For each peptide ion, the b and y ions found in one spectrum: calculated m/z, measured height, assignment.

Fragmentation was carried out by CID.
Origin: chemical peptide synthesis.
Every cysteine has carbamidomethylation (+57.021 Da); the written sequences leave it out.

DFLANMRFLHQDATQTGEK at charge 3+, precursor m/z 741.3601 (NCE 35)
263.103: 22 (b2)
276.155: 6 (y2)
332.169: 3 (y6++)
333.177: 8 (y3)
376.187: 19 (b3)
425.201: 2 (y8++)
434.225: 12 (y4)
447.224: 8 (b4)
498.242: 14 (b8++)
554.784: 6 (b9++)
557.760: 43 (y10++)
561.267: 8 (b5)
562.283: 9 (y5)
614.302: 10 (y11++)
623.313: 78 (b10++)
663.331: 43 (y6)
687.343: 70 (b11++)
687.836: 70 (y12++)
692.307: 13 (b6)
734.368: 35 (y7)
765.887: 16 (y13++)
780.375: 16 (b13++)
830.899: 11 (b14++)
831.407: 31 (y14++)
848.408: 19 (b7)
849.395: 81 (y8)
888.428: 96 (y15++)
945.452: 13 (b16++)
977.453: 59 (y9)
995.477: 100 (b8)
1038.484: 65 (b18++)
1054.023: 7 (y18++)
1108.561: 56 (b9)
1114.512: 29 (y10)
1227.596: 3 (y11)
1245.620: 19 (b10)
1374.665: 1 (y12)
1488.705: 1 (b12)

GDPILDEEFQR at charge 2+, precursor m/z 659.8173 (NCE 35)
270.108: 2 (b3)
303.178: 2 (y2)
383.193: 6 (b4)
412.183: 1 (y6++)
450.246: 7 (y3)
468.725: 1 (y7++)
496.277: 21 (b5)
525.267: 1 (y8++)
573.793: 100 (y9++)
579.289: 6 (y4)
611.304: 5 (b6)
631.307: 1 (y10++)
708.331: 7 (y5)
740.346: 5 (b7)
823.358: 32 (y6)
869.389: 7 (b8)
936.442: 25 (y7)
1016.457: 4 (b9)
1049.526: 2 (y8)
1144.516: 5 (b10)
1146.579: 1 (y9)

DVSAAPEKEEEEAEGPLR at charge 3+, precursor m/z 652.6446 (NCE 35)
215.103: 3 (b2)
286.164: 1 (y5++)
302.135: 1 (b3)
321.682: 1 (y6++)
373.172: 3 (b4)
385.256: 17 (y3)
386.203: 4 (y7++)
442.277: 60 (y4)
444.209: 17 (b5)
450.725: 1 (y8++)
464.225: 1 (b9++)
515.246: 1 (y9++)
528.746: 5 (b10++)
541.262: 1 (b6)
571.320: 38 (y5)
593.267: 10 (b11++)
642.357: 17 (y6)
643.815: 8 (y11++)
657.788: 4 (b12++)
670.304: 1 (b7)
693.307: 61 (b13++)
708.336: 2 (y12++)
756.862: 67 (y13++)
757.828: 100 (b14++)
771.400: 6 (y7)
786.339: 39 (b15++)
792.381: 24 (y14++)
798.399: 1 (b8)
827.900: 8 (y15++)
834.865: 1 (b16++)
871.416: 82 (y16++)
891.407: 7 (b17++)
900.442: 3 (y8)
920.950: 1 (y17++)
927.442: 2 (b9)
1029.485: 1 (y9)
1056.484: 3 (b10)
1158.527: 1 (y10)
1185.527: 3 (b11)
1286.622: 1 (y11)
1314.570: 2 (b12)
1415.665: 1 (y12)
1514.649: 1 (b14)
1583.755: 1 (y14)
1654.792: 1 (y15)

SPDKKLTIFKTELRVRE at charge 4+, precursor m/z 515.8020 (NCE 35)
148.060: 2 (y1)
185.092: 5 (b2)
186.108: 2 (b5+++)
187.115: 3 (y4+++)
202.119: 1 (y3++)
223.803: 1 (b6+++)
224.810: 1 (y5+++)
257.485: 2 (b7+++)
267.824: 1 (y6+++)
278.658: 2 (b5++)
280.169: 1 (y4++)
295.180: 1 (b8+++)
300.119: 7 (b3)
304.162: 2 (y2)
335.200: 2 (b6++)
336.711: 100 (y5++)
344.203: 3 (b9+++)
344.205: 3 (y8+++)
393.228: 10 (y9+++)
401.233: 3 (y6++)
403.230: 5 (y3)
420.583: 4 (b11+++)
428.214: 15 (b4)
430.922: 11 (y10+++)
442.266: 15 (b8++)
451.756: 26 (y7++)
463.598: 6 (b12+++)
464.605: 11 (y11+++)
501.292: 31 (b13+++)
502.300: 17 (y12+++)
515.800: 1 (b9++)
515.804: 1 (y8++)
544.998: 12 (y13+++)
553.326: 2 (b14+++)
556.309: 3 (b5)
559.331: 2 (y4)
579.848: 10 (b10++)
586.349: 5 (b15+++)
587.696: 39 (y14+++)
589.338: 43 (y9++)
626.039: 14 (y15+++)
630.372: 5 (b11++)
638.383: 13 (b16+++)
645.880: 17 (y10++)
658.390: 17 (y16+++)
669.393: 4 (b6)
672.415: 6 (y5)
694.893: 27 (b12++)
696.404: 19 (y11++)
751.435: 1 (b13++)
752.946: 14 (y12++)
770.441: 4 (b7)
801.458: 2 (y6)
816.993: 7 (y13++)
829.485: 1 (b14++)
881.041: 1 (y14++)
883.525: 8 (b8)
902.505: 1 (y7)
1030.593: 2 (b9)
1030.600: 2 (y8)
1177.669: 1 (y9)

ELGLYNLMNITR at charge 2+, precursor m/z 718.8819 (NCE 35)
243.134: 3 (b2)
276.167: 19 (y2)
300.155: 5 (b3)
374.213: 1 (y6++)
389.251: 14 (y3)
413.239: 8 (b4)
431.234: 1 (y7++)
503.294: 52 (y4)
512.766: 1 (y8++)
569.308: 2 (y9++)
576.303: 10 (b5)
597.819: 10 (y10++)
634.334: 58 (y5)
654.361: 4 (y11++)
690.346: 9 (b6)
747.418: 34 (y6)
803.430: 7 (b7)
861.461: 83 (y7)
934.470: 9 (b8)
1024.524: 100 (y8)
1048.513: 3 (b9)
1137.609: 5 (y9)
1161.597: 8 (b10)
1194.630: 23 (y10)
1262.645: 5 (b11)
1307.714: 1 (y11)

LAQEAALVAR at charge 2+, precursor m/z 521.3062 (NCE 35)
175.119: 5 (y1)
185.128: 7 (b2)
246.156: 34 (y2)
300.695: 1 (y6++)
313.187: 13 (b3)
345.224: 43 (y3)
365.216: 1 (y7++)
429.246: 100 (y8++)
442.230: 18 (b4)
458.309: 39 (y4)
464.764: 7 (y9++)
513.267: 31 (b5)
529.346: 51 (y5)
584.304: 21 (b6)
600.383: 42 (y6)
697.388: 23 (b7)
729.425: 50 (y7)
796.456: 27 (b8)
857.484: 21 (y8)
867.493: 8 (b9)
928.521: 4 (y9)

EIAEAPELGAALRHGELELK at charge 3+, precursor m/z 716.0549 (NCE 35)
243.134: 2 (b2)
260.197: 2 (y2)
314.171: 1 (b3)
316.187: 1 (y5++)
389.239: 1 (y3)
413.227: 1 (y7++)
443.214: 1 (b4)
491.277: 1 (y8++)
502.324: 1 (y4)
514.251: 2 (b5)
583.338: 2 (y10++)
618.857: 1 (y11++)
631.366: 1 (y5)
647.367: 6 (y12++)
661.359: 2 (b13++)
688.388: 3 (y6)
703.909: 12 (y13++)
729.889: 1 (b14++)
740.346: 1 (b7)
758.399: 1 (b15++)
768.431: 1 (y14++)
816.957: 100 (y15++)
822.921: 1 (b16++)
825.446: 1 (y7)
852.476: 64 (y16++)
853.430: 15 (b8)
879.463: 1 (b17++)
916.997: 21 (y17++)
943.984: 9 (b18++)
952.515: 43 (y18++)
981.489: 1 (b10)
981.548: 1 (y8)
1000.526: 2 (b19++)
1009.057: 3 (y19++)
1094.632: 1 (y9)
1236.706: 1 (y11)
1293.727: 1 (y12)
1406.811: 1 (y13)

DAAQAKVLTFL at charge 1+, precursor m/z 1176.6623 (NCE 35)
380.218: 1 (y3)
386.167: 2 (b4)
457.204: 13 (b5)
493.302: 1 (y4)
585.299: 8 (b6)
592.370: 1 (y5)
684.367: 49 (b7)
720.465: 7 (y6)
791.503: 6 (y7)
797.452: 47 (b8)
898.499: 38 (b9)
919.561: 2 (y8)
990.598: 3 (y9)
1045.568: 100 (b10)
1061.635: 14 (y10)

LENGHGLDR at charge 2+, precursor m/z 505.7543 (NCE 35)
175.119: 52 (y1)
243.134: 20 (b2)
276.132: 5 (b5++)
290.146: 15 (y2)
299.159: 14 (y5++)
304.643: 11 (b6++)
327.670: 8 (y6++)
357.177: 16 (b3)
361.185: 1 (b7++)
384.691: 100 (y7++)
403.230: 7 (y3)
414.198: 9 (b4)
449.212: 39 (y8++)
460.251: 75 (y4)
551.257: 29 (b5)
597.310: 18 (y5)
608.279: 5 (b6)
654.332: 41 (y6)
721.363: 8 (b7)
768.375: 64 (y7)
836.390: 63 (b8)
897.417: 5 (y8)

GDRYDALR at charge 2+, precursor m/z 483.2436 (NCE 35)
173.056: 2 (b2)
175.119: 17 (y1)
288.203: 3 (y2)
304.127: 1 (b5++)
319.169: 2 (y5++)
329.157: 6 (b3)
359.240: 55 (y3)
396.188: 8 (b7++)
397.219: 100 (y6++)
454.733: 94 (y7++)
474.267: 78 (y4)
492.220: 1 (b4)
607.247: 49 (b5)
637.330: 14 (y5)
678.284: 8 (b6)
791.368: 21 (b7)
793.432: 2 (y6)
908.458: 3 (y7)

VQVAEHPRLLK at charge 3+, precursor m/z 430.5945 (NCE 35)
147.113: 1 (y1)
187.144: 1 (y3++)
228.134: 14 (b2)
260.197: 1 (y2)
265.195: 1 (y4++)
313.721: 1 (y5++)
327.203: 2 (b3)
332.674: 1 (b6++)
373.281: 1 (y3)
382.250: 3 (y6++)
446.772: 1 (y7++)
459.251: 1 (b8++)
482.290: 19 (y8++)
515.793: 1 (b9++)
527.282: 1 (b5)
529.382: 1 (y4)
531.825: 100 (y9++)
572.335: 1 (b10++)
595.854: 8 (y10++)
626.435: 1 (y5)
664.341: 1 (b6)
761.394: 1 (b7)
763.494: 1 (y6)
892.536: 1 (y7)
917.495: 1 (b8)
963.573: 1 (y8)
1030.579: 1 (b9)